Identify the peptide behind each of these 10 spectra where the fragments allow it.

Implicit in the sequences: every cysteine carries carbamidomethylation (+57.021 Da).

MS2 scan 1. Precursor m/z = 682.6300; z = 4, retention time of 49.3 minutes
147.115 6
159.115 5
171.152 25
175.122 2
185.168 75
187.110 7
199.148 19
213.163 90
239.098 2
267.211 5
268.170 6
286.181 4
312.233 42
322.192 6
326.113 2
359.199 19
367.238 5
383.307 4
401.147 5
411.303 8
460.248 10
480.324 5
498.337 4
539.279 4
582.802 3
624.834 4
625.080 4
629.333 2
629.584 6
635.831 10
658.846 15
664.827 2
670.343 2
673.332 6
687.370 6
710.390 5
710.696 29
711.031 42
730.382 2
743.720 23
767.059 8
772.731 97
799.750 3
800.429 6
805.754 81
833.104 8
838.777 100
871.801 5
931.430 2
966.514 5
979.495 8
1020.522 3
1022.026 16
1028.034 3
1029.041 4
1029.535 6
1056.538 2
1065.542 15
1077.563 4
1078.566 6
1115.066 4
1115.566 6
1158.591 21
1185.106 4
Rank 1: LVVVSVSPQSRASLAARFQLNPTDTA
Assignment confidence: low, 60%
Competing matches: other, low, 40%
Peak assignments:
| m/z | ion |
|---|---|
| 213.16 | b2 |
| 185.17 | a2 |
| 312.23 | b3 |
| 411.30 | b4 |
| 268.17 | int(VVS-H2O) |
| 480.32 | b5-H2O |
| 383.31 | a4 |
| 498.34 | b5 |
| 286.18 | int(VVS) |

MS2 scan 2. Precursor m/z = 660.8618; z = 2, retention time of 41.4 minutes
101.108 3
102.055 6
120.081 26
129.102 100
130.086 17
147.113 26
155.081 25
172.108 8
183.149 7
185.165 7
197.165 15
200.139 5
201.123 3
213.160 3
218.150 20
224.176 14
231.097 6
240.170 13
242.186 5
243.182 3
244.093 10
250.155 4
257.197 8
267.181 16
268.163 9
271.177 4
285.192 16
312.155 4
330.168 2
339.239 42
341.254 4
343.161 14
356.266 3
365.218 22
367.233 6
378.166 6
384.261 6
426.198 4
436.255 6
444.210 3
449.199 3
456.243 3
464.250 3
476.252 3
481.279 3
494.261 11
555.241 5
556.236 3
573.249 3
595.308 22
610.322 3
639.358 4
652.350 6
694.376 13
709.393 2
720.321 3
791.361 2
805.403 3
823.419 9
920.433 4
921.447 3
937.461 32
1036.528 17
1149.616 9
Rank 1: [Carbamyl]-KLVNEVTEFAK
Assignment confidence: high, 99%
Competing matches: none in contention
Mods: carbamylation on the N-terminus | Matched intensity: 74% | Bonds covered: 10 of 10 | Residues whose order the peaks leave open: none
Peak assignments:
| m/z | ion |
|---|---|
| 129.10 | y1-H2O |
| 937.46 | y8 |
| 147.11 | y1 |
| 120.08 | imm. F |
| 595.31 | y5 |
| 365.22 | y3 |
| 218.15 | y2 |
| 1036.53 | y9 |
| 130.09 | y1-NH3 |
| 267.18 | b2-H2O |
| 285.19 | b2 |
| 343.16 | int(VNE) |
| 694.38 | y6 |
| 494.26 | y4 |
| 244.09 | int(NE) |
| 1149.62 | y10 |
| 268.16 | b2-NH3 |
| 823.42 | y7 |
| 172.11 | b1 |
| 257.20 | a2 |
| 185.17 | int(LV-CO) |
| 384.26 | b3 |
| 652.35 | prec-NH3++ |
| 367.23 | b3-NH3 |
| 378.17 | int(TEF) |
| 231.10 | int(TE) |
| 102.06 | imm. E |
| 200.14 | y2-H2O |
| 920.43 | y8-NH3 |
| 312.16 | int(EVT-H2O) |
| 476.25 | y4-H2O |
| 101.11 | imm. K |
| 356.27 | a3 |
| 201.12 | y2-NH3 |
| 213.16 | int(LV) |
| 444.21 | int(NEVT) |
| 805.40 | y7-H2O |
| 481.28 | b4-NH3 |
| 610.32 | b5-NH3 |
| 456.24 | int(LVNE) |
| 709.39 | b6-NH3 |
| 330.17 | int(EVT) |

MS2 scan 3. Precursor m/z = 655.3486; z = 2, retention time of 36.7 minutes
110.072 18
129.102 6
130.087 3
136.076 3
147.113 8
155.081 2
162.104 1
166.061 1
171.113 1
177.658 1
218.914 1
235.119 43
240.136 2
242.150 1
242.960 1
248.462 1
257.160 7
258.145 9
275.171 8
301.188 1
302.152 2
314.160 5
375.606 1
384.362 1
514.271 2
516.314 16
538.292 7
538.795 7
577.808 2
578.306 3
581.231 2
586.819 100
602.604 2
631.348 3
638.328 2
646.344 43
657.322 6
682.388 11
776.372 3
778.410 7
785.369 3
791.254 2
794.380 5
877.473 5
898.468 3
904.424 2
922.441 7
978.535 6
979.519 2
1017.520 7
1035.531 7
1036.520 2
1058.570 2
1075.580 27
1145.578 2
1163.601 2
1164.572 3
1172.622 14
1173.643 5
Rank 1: HPPTVFDAGLQK
Assignment confidence: high, 99%
Competing matches: none in contention
Mods: none | Matched intensity: 87% | Bonds covered: 10 of 11 | Residues whose order the peaks leave open: A8-G9
Peak assignments:
| m/z | ion |
|---|---|
| 586.82 | y11++ |
| 235.12 | b2 |
| 646.34 | prec-H2O++ |
| 1075.58 | y10 |
| 110.07 | imm. H |
| 516.31 | y5 |
| 1172.62 | y11 |
| 258.15 | y2-NH3 |
| 147.11 | y1 |
| 275.17 | y2 |
| 778.41 | y7 |
| 257.16 | y2-H2O |
| 538.80 | y10++ isotope |
| 1035.53 | b10 |
| 922.44 | b9 |
| 538.29 | y10++ |
| 1017.52 | b10-H2O |
| 657.32 | int(PPTVFD) |
| 129.10 | y1-H2O |
| 978.54 | y9 |
| 314.16 | b3-H2O |
| 794.38 | b7 |
| 877.47 | y8 |
| 776.37 | b7-H2O |
| 130.09 | y1-NH3 |
| 578.31 | y11-NH3++ |
| 631.35 | y6 |
| 1145.58 | b11-H2O |
| 904.42 | b9-H2O |
| 1163.60 | b11 |
| 577.81 | y11-H2O++ |
| 514.27 | b5-H2O |
| 242.15 | int(LQ) |
| 171.11 | int(GL) |

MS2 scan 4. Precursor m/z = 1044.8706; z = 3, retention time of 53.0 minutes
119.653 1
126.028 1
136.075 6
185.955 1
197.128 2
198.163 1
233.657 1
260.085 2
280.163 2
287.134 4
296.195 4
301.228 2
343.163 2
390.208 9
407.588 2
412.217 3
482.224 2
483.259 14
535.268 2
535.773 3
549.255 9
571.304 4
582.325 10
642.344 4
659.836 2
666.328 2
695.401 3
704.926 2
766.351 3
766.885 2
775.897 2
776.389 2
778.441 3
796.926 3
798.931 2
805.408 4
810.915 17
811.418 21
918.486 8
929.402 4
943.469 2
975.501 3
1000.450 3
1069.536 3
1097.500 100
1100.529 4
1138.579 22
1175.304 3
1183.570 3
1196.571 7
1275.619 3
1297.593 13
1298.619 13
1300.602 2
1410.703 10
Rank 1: KETAEAYLGQPVKHAVITVPAYFNDSQR
Assignment confidence: fairly high, 90%
Competing matches: none in contention
Mods: none | Matched intensity: 43% | Bonds covered: 7 of 27 | Residues whose order the peaks leave open: K1-V16, I17-T18, F23-D25, S26-R28
Peak assignments:
| m/z | ion |
|---|---|
| 1097.50 | y9 |
| 1410.70 | y12 |
| 390.21 | y3 |
| 549.26 | y9++ |
| 1196.57 | y10 |
| 136.08 | imm. Y |
| 929.40 | y7 |
| 766.35 | y6 |
| 1000.45 | y8 |
| 412.22 | b4-H2O |
| 197.13 | int(PV) |

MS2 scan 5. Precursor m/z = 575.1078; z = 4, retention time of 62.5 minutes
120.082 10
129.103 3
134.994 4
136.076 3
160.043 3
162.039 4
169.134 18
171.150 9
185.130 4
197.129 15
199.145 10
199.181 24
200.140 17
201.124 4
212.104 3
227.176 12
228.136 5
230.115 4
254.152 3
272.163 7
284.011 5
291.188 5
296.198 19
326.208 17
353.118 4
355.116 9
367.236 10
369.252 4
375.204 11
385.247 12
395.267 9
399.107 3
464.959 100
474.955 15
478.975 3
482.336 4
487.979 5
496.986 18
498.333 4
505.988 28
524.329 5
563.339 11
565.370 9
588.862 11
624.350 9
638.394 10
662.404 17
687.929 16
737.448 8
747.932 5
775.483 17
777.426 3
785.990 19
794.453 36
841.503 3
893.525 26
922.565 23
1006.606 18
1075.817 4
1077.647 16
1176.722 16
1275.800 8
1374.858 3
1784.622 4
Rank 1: ILSAITQPVVVVAIVGLYRTGK
Assignment confidence: high, 99%
Competing matches: none in contention
Mods: none | Matched intensity: 43% | Bonds covered: 12 of 21 | Residues whose order the peaks leave open: S3-A4, T6-Q7, P8-V9, G16-L17, Y18-K22
Peak assignments:
| m/z | ion |
|---|---|
| 794.45 | y7 |
| 893.53 | y8 |
| 199.18 | a2 |
| 296.20 | b3-H2O |
| 785.99 | y15++ |
| 1006.61 | y9 |
| 1077.65 | y10 |
| 687.93 | y13++ |
| 1176.72 | y11 |
| 227.18 | b2 |
| 385.25 | b4 |
| 588.86 | y11++ |
| 367.24 | b4-H2O |
| 638.39 | y12++ |
| 565.37 | int(PVVVVA) |
| 395.27 | int(PVVV) |
| 624.35 | y5 |
| 1275.80 | y12 |
| 272.16 | int(LSA) |
| 524.33 | y15+++ |
| 369.25 | int(VVVA) |
| 498.33 | b5 |
| 777.43 | y7-NH3 |
| 1374.86 | y13 |
| 136.08 | imm. Y |
| 841.50 | y16-NH3++ |
| 129.10 | y1-H2O |
| 254.15 | int(LSA-H2O) |

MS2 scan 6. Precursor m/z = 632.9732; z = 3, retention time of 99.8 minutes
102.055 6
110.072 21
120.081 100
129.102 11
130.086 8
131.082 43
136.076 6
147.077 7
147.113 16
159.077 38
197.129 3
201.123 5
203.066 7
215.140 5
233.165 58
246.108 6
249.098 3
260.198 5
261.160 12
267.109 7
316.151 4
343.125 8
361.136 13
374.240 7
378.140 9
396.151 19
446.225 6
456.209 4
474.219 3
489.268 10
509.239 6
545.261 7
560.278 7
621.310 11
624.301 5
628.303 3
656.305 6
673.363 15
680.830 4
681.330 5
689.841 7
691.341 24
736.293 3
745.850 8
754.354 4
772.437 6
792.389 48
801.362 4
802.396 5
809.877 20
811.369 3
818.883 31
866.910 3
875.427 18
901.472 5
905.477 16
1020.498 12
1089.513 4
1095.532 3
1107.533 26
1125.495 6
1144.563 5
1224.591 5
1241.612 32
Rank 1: FLEEHPGGEEVLREQAG
Assignment confidence: high, 99%
Competing matches: none in contention
Mods: none | Matched intensity: 55% | Bonds covered: 11 of 16 | Residues whose order the peaks leave open: G7-E9, R13-Q15, A16-G17
Peak assignments:
| m/z | ion |
|---|---|
| 120.08 | imm. F |
| 233.17 | a2 |
| 1241.61 | y12 |
| 818.88 | y15++ |
| 110.07 | imm. H |
| 809.88 | y15-H2O++ |
| 396.15 | int(EEH) |
| 875.43 | y16++ |
| 673.36 | y6 |
| 261.16 | b2 |
| 621.31 | y12++ |
| 378.14 | int(EEH-H2O) |
| 745.85 | y14-NH3++ |
| 147.08 | y2 |
| 560.28 | y5 |
| 689.84 | y13++ |
| 267.11 | int(EH) |
| 656.31 | b5 |
| 1125.50 | b10 |
| 772.44 | y7 |
| 102.06 | imm. E |
| 509.24 | int(LEEH) |
| 1144.56 | y11 |
| 1224.59 | y12-NH3 |
| 901.47 | y8 |
| 681.33 | y13-NH3++ |
| 680.83 | y13-H2O++ |
| 754.35 | y14++ |
| 866.91 | b15-H2O++ |
| 249.10 | int(EH-H2O) |

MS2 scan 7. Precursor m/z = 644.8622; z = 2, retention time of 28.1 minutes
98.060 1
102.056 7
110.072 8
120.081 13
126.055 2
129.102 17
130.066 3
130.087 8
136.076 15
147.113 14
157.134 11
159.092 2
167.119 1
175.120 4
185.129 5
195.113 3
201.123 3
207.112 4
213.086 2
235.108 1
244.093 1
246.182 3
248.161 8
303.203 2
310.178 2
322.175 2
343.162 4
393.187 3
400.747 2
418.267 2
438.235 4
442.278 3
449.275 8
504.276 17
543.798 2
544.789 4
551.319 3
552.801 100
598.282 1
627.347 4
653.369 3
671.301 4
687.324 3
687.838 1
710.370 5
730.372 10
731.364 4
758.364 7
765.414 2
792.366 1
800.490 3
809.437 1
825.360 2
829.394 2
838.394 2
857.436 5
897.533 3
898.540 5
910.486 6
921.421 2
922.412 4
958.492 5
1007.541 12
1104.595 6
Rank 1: ALPPTVYEAVTK
Assignment confidence: high, 99%
Competing matches: none in contention
Mods: none | Matched intensity: 62% | Bonds covered: 8 of 11 | Residues whose order the peaks leave open: A1-L2, Y7-E8, A9-V10
Peak assignments:
| m/z | ion |
|---|---|
| 552.80 | y10++ |
| 504.28 | y9++ |
| 129.10 | y1-H2O |
| 136.08 | imm. Y |
| 147.11 | y1 |
| 1007.54 | y9 |
| 157.13 | a2 |
| 248.16 | y2 |
| 130.09 | y1-NH3 |
| 102.06 | imm. E |
| 1104.60 | y10 |
| 910.49 | y8 |
| 185.13 | b2 |
| 710.37 | y6 |
| 201.12 | int(TV) |
| 195.11 | int(PP) |
| 543.80 | y10-H2O++ |
| 418.27 | y4 |
| 809.44 | y7 |
| 167.12 | b2-H2O |

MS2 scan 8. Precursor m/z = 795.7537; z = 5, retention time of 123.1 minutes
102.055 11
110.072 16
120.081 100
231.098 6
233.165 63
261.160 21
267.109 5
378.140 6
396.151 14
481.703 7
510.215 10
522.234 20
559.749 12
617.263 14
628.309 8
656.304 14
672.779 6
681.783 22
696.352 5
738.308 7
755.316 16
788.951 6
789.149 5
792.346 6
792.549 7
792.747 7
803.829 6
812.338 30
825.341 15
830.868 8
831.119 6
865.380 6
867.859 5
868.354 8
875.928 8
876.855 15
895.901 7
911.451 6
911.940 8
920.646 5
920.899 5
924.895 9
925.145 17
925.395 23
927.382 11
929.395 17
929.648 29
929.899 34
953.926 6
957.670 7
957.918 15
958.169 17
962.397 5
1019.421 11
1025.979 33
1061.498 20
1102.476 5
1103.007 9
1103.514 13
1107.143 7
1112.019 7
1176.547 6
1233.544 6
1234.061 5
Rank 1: FLEEHPGGEEVLREQAGGDATENFEDVGHSTDAREM[Oxidation]
Assignment confidence: fairly high, 90%
Competing matches: none in contention
Mods: oxidation on M36 | Matched intensity: 71% | Bonds covered: 17 of 35 | Residues whose order the peaks leave open: F1-L2, E3-H5, P6-Q15, G17-D19, T31-D32, A33-M36
Peak assignments:
| m/z | ion |
|---|---|
| 120.08 | imm. F |
| 233.17 | a2 |
| 1025.98 | b19++ |
| 812.34 | y14++ |
| 681.78 | y12++ |
| 261.16 | b2 |
| 1061.50 | b20++ |
| 522.23 | y4 |
| 755.32 | y13++ |
| 110.07 | imm. H |
| 876.86 | y15++ |
| 825.34 | y7 |
| 396.15 | int(EEH) |
| 617.26 | y11++ |
| 656.30 | b5 |
| 1103.51 | b21-NH3++ |
| 559.75 | y10++ |
| 102.06 | imm. E |
| 1019.42 | y9 |
| 927.38 | y16++ |
| 510.22 | y9++ |
| 1103.01 | b21-H2O++ |
| 868.35 | y15-NH3++ |
| 875.93 | b15++ |
| 628.31 | a5 |
| 1107.14 | y31+++ |
| 792.55 | prec-NH3^5 isotope |
| 792.75 | prec-NH3^5 2nd isotope |
| 481.70 | y8++ |
| 1112.02 | b21++ |
| 738.31 | y6 |
| 911.45 | b16++ |
| 803.83 | y14-NH3++ |
| 672.78 | y12-H2O++ |
| 792.35 | prec-NH3^5 |
| 378.14 | int(EEH-H2O) |
| 1176.55 | b22++ |
| 231.10 | y2-CH4SO |
| 962.40 | y8 |
| 267.11 | int(EH) |
| 867.86 | y15-H2O++ |

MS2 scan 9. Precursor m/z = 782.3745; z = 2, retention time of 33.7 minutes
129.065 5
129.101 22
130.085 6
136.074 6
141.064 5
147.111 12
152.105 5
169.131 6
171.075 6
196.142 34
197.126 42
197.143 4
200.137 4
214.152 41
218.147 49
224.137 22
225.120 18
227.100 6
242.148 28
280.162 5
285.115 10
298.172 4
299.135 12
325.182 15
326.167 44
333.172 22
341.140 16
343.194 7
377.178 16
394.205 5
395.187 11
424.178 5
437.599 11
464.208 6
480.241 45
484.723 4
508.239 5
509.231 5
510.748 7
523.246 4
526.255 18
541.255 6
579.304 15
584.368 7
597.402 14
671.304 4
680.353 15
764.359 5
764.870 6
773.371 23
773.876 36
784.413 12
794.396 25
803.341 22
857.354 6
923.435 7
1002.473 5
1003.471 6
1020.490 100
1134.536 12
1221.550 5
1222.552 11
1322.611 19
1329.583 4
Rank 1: QVAMNPQ[Deamidated]NTVFDAK
Assignment confidence: fairly high, 95%
Competing matches: none in contention
Mods: deamidation on Q7 | Matched intensity: 45% | Bonds covered: 10 of 13 | Residues whose order the peaks leave open: Q1-M4
Peak assignments:
| m/z | ion |
|---|---|
| 1020.49 | y9 |
| 218.15 | y2 |
| 480.24 | y4 |
| 773.88 | prec-H2O++ isotope |
| 794.40 | y7 |
| 773.37 | prec-H2O++ |
| 129.10 | y1-H2O |
| 333.17 | y3 |
| 341.14 | int(NPQ[Deamidated]) |
| 680.35 | y6 |
| 579.30 | y5 |
| 147.11 | y1 |
| 1134.54 | y10 |
| 510.75 | y9++ |
| 923.44 | y8 |
| 227.10 | int(PQ[Deamidated]) |
| 130.09 | y1-NH3 |
| 1003.47 | y9-NH3 |
| 541.26 | int(PQ[Deamidated]NTV) |
| 1002.47 | y9-H2O |
| 200.14 | a2 |

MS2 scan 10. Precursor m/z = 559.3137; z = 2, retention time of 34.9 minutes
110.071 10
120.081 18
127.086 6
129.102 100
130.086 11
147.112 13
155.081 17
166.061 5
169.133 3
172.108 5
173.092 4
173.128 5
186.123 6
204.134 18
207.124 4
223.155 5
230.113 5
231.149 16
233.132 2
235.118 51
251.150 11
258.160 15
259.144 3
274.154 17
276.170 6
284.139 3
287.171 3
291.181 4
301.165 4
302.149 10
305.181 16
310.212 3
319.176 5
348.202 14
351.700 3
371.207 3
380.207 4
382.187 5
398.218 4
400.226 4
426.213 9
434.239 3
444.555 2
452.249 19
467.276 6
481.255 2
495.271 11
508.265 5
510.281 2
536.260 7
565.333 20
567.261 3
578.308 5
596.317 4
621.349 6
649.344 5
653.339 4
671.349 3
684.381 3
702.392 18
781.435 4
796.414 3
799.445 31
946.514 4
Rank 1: [Carbamyl]-KFPHLFTGK
Assignment confidence: high, 99%
Competing matches: none in contention
Mods: carbamylation on the N-terminus | Matched intensity: 63% | Bonds covered: 8 of 8 | Residues whose order the peaks leave open: none
Peak assignments:
| m/z | ion |
|---|---|
| 129.10 | y1-H2O |
| 799.45 | y7 |
| 565.33 | y5 |
| 452.25 | y4 |
| 120.08 | imm. F |
| 702.39 | y6 |
| 204.13 | y2 |
| 305.18 | y3 |
| 348.20 | int(PHL) |
| 147.11 | y1 |
| 495.27 | int(FPHL) |
| 130.09 | y1-NH3 |
| 302.15 | b2-NH3 |
| 110.07 | imm. H |
| 536.26 | b4-NH3 |
| 186.12 | y2-H2O |
| 382.19 | int(FPH) |
| 319.18 | b2 |
| 172.11 | b1 |
| 649.34 | b5-NH3 |
| 398.22 | b3-H2O |
| 596.32 | int(PHLFT) |
| 781.44 | y7-H2O |
| 301.17 | b2-H2O |
| 946.51 | y8 |
| 400.23 | y7++ |
| 291.18 | a2 |
| 653.34 | int(PHLFTG) |
| 351.70 | y6++ |
| 796.41 | b6-NH3 |
| 684.38 | y6-H2O |
| 434.24 | y4-H2O |
| 287.17 | y3-H2O |

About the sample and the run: Source species: Homo sapiens. Fragmented by HCD.